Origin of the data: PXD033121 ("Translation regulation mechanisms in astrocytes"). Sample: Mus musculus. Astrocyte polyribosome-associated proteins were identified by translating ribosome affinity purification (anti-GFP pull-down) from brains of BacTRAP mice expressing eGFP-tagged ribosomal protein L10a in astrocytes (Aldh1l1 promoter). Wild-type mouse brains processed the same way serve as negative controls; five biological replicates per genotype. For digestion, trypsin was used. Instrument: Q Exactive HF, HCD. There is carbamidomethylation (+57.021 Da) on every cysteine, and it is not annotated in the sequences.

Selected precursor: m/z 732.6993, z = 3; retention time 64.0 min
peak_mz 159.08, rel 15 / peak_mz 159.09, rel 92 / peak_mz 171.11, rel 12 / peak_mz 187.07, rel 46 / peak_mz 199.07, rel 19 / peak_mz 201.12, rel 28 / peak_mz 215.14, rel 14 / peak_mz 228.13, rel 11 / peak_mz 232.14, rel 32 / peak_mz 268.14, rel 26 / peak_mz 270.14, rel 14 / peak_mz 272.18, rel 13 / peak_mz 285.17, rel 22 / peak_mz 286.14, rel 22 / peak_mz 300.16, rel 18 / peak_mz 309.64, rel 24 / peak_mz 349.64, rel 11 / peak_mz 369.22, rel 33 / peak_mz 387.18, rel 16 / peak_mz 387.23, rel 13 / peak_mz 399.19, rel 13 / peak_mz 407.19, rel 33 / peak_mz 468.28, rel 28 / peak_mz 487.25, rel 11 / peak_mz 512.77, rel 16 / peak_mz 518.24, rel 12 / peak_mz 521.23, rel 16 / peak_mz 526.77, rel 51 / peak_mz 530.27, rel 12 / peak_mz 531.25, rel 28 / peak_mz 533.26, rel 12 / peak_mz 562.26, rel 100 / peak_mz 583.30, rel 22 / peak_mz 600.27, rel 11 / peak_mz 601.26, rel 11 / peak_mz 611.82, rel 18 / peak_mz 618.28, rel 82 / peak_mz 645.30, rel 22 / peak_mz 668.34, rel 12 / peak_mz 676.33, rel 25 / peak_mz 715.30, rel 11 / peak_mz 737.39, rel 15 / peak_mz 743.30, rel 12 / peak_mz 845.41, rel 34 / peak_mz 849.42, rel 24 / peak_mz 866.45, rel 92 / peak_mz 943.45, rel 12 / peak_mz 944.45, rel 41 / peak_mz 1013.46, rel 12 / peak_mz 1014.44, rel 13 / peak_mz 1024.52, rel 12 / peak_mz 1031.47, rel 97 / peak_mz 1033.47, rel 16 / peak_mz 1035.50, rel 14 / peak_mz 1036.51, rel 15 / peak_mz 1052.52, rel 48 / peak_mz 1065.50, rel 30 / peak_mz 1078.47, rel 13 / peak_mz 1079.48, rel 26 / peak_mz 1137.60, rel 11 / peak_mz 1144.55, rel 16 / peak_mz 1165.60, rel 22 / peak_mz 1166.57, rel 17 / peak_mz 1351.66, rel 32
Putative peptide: unknown